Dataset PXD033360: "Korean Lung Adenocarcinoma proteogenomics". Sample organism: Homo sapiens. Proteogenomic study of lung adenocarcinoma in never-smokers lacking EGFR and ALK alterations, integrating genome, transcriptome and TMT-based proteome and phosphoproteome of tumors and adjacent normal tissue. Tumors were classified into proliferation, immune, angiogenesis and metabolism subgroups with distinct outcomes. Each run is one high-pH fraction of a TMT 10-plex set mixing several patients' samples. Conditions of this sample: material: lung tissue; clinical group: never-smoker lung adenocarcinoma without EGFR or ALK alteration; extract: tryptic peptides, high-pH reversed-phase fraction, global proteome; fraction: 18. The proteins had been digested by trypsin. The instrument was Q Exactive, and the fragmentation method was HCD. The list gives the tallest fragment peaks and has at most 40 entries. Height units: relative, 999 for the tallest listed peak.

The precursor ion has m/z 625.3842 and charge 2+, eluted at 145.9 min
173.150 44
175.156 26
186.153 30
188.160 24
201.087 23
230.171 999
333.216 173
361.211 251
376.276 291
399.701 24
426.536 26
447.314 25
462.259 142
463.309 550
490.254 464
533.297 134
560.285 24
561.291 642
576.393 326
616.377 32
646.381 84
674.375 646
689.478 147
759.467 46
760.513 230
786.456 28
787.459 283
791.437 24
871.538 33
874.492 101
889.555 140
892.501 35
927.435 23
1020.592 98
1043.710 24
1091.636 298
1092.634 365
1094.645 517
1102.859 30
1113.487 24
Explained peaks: 376.276 = y1 +K[TMT6plex], 463.309 = y2 +S, 576.393 = y3 +I, 689.478 = y4 +L, 760.513 = y5 +A, 889.555 = y6 +E, 361.211 = b1 +[TMT6plex]-M, 490.254 = b2 +E, 561.291 = b3 +A, 674.375 = b4 +L, 787.459 = b5 +I, 874.492 = b6 +S, 871.538 = y6-H2O, 333.216 = a1, 462.259 = a2, 533.297 = a3, 646.381 = a4, 759.467 = a5, 616.377 = parent-H2O++, 201.087 = internal-EA, 230.171 = tag ion
Likeliest peptide: [TMT6plex]-MEALISK[TMT6plex] - confident, 99%
PTMs: a TMT 6/10/11-plex tag on the N-terminus and a TMT 6/10/11-plex tag on K7; Theoretical neutral mass: 1248.7517 Da; Precursor mass error: +1.7 ppm; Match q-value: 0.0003; Neutral mass: 1248.754 Da; Order not shown by the fragments: none